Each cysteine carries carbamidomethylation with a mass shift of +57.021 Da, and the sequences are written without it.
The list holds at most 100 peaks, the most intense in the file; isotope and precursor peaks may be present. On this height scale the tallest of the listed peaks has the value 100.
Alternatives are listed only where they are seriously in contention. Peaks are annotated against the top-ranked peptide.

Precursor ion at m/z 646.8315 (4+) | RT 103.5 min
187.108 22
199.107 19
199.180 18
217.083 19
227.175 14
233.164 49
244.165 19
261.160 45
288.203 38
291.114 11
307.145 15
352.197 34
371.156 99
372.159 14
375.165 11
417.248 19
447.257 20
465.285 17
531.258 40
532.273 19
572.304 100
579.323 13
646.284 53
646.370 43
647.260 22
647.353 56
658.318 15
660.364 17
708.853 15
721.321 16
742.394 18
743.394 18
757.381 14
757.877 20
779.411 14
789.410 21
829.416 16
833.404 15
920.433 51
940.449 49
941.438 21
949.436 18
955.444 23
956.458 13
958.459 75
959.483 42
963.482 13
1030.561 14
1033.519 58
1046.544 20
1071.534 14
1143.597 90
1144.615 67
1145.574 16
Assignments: 572.304 -> y10^2; 371.156 -> internal PTGD; 1143.597 -> y10; 958.459 -> b8; 940.449 -> b8-18; 288.203 -> y2; 352.197 -> b3; 941.438 -> b8-17; 789.410 -> y6; 1046.544 -> y9; 757.877 -> y14^2+i; 417.248 -> y3; 199.107 -> internal PT; 532.273 -> y4; 217.083 -> internal SE; 742.394 -> b6; 465.285 -> b4; 660.364 -> y5; 829.416 -> b7; 708.853 -> y13^2; 833.404 -> b16-17^2; 658.318 -> y12^2; 1071.534 -> b9; 372.159 -> internal PTGD+i; 757.381 -> y14^2; 579.323 -> b5
ID: ITHLNYSELPTGDPSGIEKDELR (confidence 0.90)
Modifications: none
Molecular formula: C112H178N30O40
Calculated monoisotopic mass: 2583.2817 Da
Backbone bonds with an ion: 16 of 22
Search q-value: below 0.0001
From protein: Protein LRATD1 (Lratd1, Q9D650)
Organism: Mus musculus
Observed mass: 2583.297 Da

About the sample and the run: The analysed material came from Mus musculus. Experimental condition: material: whole brain lysate immunoprecipitate; treatment: control IgG IP; extract: gel plug in-gel tryptic digest. Protease: trypsin. Data acquired on Q Exactive Plus.